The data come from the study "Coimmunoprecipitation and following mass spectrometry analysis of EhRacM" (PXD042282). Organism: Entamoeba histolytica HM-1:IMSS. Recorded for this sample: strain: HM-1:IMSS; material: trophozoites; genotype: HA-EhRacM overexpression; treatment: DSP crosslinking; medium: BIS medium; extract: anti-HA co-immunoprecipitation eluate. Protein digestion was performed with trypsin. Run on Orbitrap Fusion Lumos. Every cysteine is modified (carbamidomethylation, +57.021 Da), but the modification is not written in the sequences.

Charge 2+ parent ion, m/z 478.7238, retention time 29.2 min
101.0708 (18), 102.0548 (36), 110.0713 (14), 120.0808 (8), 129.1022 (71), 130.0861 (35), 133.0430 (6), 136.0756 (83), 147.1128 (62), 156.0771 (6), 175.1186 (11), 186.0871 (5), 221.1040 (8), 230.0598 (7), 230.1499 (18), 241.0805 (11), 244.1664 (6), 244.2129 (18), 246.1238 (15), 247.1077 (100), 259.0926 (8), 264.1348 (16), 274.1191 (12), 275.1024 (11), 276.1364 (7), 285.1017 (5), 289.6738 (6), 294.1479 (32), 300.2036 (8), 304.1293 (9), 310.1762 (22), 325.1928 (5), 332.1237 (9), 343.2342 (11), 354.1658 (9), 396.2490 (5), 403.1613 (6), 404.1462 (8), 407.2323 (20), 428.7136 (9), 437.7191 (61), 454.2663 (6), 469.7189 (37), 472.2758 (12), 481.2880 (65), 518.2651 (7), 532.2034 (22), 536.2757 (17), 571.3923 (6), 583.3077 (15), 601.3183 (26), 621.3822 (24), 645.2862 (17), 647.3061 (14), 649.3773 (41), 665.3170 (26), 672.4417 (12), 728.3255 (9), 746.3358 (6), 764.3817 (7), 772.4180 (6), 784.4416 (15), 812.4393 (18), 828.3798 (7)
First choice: QYEELM[+15.9949]K
P(correct): 70%
Next best: QYEEIM[+15.9949]K, probability 30%
I/L variants: identical fragment masses.
Neutral mass: 955.433 Da
Assignments (first sequence): 136.08: imm. Y | 129.10: y1-H2O | 147.11: y1 | 469.72: p-H2O^2 | 102.05: imm. E | 130.09: y1-NH3 | 294.15: y2 | 665.32: y5 | 601.32: y5-CH4SO | 532.20: b4-H2O | 407.23: y3 | 101.07: a1 | 230.15: y2-CH4SO | 645.29: b5-H2O | 536.28: y4 | 264.13: a2 | 647.31: y5-H2O | 472.28: y4-CH4SO | 274.12: b2-H2O | 343.23: y3-CH4SO | 275.10: b2-NH3 | 404.15: b3-NH3 | 764.38: y6-CH4SO | 828.38: y6 | 518.27: y4-H2O | 276.14: y2-H2O | 403.16: b3-H2O | 746.34: b6-CH4SO